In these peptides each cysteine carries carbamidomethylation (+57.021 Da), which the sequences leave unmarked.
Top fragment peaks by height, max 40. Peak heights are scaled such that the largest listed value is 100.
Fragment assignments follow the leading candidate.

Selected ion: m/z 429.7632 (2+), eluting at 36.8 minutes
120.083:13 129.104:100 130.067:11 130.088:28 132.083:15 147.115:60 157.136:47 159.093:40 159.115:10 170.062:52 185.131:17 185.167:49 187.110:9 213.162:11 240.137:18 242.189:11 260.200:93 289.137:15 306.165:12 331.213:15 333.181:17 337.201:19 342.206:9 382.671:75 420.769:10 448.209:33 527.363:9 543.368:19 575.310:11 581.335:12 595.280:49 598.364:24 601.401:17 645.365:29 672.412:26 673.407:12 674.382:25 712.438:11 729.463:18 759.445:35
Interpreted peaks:
* 159.12 = a2
* 187.11 = b2
* 331.21 = y3
* 543.37 = y5
* 672.41 = y6
* 759.45 = y7
Rank 1: VSELVGVR
Confidence in the match: likely
Observed mass: 857.512 Da

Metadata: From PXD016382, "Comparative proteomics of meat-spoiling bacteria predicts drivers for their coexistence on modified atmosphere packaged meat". Conditions of this sample: material: bacterial cells; medium: meat simulation medium; time: exponential growth phase. enzyme=trypsin. Setup: Q Exactive HF-X, HCD.